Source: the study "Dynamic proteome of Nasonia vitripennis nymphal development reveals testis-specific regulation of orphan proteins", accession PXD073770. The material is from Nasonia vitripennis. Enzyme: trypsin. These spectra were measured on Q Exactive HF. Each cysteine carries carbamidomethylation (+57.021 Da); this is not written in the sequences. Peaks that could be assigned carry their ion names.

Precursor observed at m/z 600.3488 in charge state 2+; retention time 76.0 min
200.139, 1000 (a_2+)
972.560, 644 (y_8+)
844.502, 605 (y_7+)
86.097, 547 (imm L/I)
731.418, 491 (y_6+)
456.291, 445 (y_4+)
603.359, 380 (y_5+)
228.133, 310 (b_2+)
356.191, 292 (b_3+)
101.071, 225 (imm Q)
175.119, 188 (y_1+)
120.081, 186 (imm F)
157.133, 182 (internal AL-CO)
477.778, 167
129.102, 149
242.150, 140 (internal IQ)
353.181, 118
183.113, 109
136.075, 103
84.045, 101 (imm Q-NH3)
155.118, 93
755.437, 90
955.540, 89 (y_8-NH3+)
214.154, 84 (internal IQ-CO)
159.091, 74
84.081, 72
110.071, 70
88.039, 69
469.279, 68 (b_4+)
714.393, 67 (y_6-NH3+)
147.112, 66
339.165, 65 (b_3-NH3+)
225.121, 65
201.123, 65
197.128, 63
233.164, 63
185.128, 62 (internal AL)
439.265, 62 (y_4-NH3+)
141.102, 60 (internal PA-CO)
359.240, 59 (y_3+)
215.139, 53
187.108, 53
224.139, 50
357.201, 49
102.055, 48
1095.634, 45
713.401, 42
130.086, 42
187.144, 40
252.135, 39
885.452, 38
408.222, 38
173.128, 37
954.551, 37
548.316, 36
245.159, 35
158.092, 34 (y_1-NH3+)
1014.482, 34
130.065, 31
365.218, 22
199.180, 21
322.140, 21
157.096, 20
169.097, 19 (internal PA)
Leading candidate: NIQLQFPALR
Conf.: 99%
Lower-ranked matches: none close
Modifications: none
Elemental formula: C55H90N16O14
Calculated mass: 1198.6822 Da
Precursor error: +0.7 ppm
Matched intensity: 74%
Bonds covered: 7 of 9
Neutral mass: 1198.683 Da
Stretches of unproven order: N1-I2, A8-L9